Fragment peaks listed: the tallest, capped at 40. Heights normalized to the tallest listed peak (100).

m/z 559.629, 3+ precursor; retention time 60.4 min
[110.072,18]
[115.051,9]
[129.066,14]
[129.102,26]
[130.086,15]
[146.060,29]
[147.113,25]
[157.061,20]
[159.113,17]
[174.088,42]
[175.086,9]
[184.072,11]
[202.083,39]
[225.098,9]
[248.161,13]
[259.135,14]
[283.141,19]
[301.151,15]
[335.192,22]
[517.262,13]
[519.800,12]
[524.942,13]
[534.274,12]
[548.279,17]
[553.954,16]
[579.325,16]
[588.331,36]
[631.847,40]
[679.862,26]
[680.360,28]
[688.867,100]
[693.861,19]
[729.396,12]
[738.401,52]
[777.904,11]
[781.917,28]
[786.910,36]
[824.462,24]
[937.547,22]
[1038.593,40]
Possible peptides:
- NSVNSHTIGRYISTK	99%
Chemical formula: C71H117N23O24
Intensity explained: 75%
Bonds covered: 11 of 14
Species: Homo sapiens
Stretches of unproven order: G9-I12
Peak identities: 688.867: y(12) 2+, 738.401: y(13) 2+, 174.088: a(2), 631.847: y(11) 2+, 1038.593: y(9), 202.083: b(2), 588.331: y(10) 2+, 680.360: y(12)-NH3 2+, 781.917: y(14) 2+, 129.102: y(1)-H2O, 679.862: y(12)-H2O 2+, 147.113: y(1), 824.462: y(7), 937.547: y(8), 335.192: y(3), 283.141: b(3)-H2O, 110.072: immonium H, 579.325: y(10)-H2O 2+, 553.954: parent-NH3 3+, 301.151: b(3), 130.086: y(1)-NH3, 248.161: y(2), 519.800: y(9) 2+, 729.396: y(13)-H2O 2+, 184.072: b(2)-H2O, 225.098: internal-SH

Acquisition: organism=Homo sapiens. Digested with trypsin. Fragmentation = HCD.